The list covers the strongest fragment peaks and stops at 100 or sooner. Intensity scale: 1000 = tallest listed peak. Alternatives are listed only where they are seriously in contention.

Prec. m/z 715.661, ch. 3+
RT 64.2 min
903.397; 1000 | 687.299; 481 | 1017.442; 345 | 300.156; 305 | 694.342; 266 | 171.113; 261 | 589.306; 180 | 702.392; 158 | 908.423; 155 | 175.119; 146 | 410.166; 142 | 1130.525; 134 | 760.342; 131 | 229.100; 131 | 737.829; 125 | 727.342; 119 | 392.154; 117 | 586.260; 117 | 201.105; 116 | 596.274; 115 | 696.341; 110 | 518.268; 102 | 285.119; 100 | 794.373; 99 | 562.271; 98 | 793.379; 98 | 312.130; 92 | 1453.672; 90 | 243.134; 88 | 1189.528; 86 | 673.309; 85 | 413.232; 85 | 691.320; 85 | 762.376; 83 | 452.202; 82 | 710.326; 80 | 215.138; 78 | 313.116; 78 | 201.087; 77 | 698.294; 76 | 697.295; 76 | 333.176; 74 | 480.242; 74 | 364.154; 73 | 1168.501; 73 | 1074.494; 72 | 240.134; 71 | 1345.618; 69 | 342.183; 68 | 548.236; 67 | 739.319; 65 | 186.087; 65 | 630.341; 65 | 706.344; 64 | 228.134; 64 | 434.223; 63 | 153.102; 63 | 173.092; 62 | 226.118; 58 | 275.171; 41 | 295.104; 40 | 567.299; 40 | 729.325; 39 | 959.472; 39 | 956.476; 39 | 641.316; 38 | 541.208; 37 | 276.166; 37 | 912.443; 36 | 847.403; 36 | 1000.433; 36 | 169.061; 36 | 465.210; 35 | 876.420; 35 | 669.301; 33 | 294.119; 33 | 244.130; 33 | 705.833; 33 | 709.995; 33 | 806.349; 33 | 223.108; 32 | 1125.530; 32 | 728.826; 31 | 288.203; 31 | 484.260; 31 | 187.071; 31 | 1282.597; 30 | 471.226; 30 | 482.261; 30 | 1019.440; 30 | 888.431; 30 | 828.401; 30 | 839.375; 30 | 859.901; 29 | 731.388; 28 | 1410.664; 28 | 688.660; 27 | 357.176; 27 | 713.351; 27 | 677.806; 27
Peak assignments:
b2-NH3: 169.061
y1: 175.119
b2: 186.087
y2: 276.166
internal IEG: 300.156
b4-H2O: 312.130
b4-NH3: 313.116
internal PMI: 342.183
b5-NH3: 410.166
y3: 413.232
y8-H2O^2+: 471.226
y8^2+: 480.242
y4: 484.260
b6-NH3: 541.208
y5-CH4SO: 567.299
y10-H2O^2+: 586.260
y12-CH4SO^2+: 641.316
y12^2+: 673.309
y6-CH4SO: 696.341
y13-CH4SO^2+: 705.833
precursor-NH3^3+: 709.995
precursor-NH3^3+ M+1: 710.326
y13-H2O^2+: 728.826
y13-NH3^2+: 729.325
y13^2+: 737.829
y6: 760.342
y14-CH4SO^2+: 762.376
y14^2+: 794.373
b9-H2O: 839.375
y15^2+: 859.901
y16-CH4SO^2+: 876.420
y7: 888.431
y16^2+: 908.423
y8: 959.472
y19-NH3^2+: 1000.433
y9: 1074.494
y10-CH4SO: 1125.530
b12-H2O: 1168.501
y10: 1189.528
y12: 1345.618
y13-CH4SO: 1410.664
Best candidate: QGGSPMIEGVDDAKEM[Oxidation]AHTR [99%]
Mods: oxidation on M16 | Chemical formula: C86H141N27O33S2 | Intensity explained: 33% | Backbone bonds with an ion: 15 of 19 | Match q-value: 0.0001 | Measured neutral mass: 2143.961 Da

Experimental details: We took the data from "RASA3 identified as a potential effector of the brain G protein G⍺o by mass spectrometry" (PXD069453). The sample was taken from Mus musculus. The study asks whether activated Gαo directly binds effector proteins in the brain. Gαo complexes were immunopurified from mouse brain lysates pretreated with GDP or GTPγS, with control IgG immunoprecipitations as negative controls, in triplicate, and analysed by LC-MS/MS to find proteins enriched with active Gαo. Sample details: material: whole brain lysate immunoprecipitate; treatment: control IgG IP; extract: gel plug in-gel tryptic digest. Proteolysis: trypsin. Acquisition: HCD on Q Exactive Plus.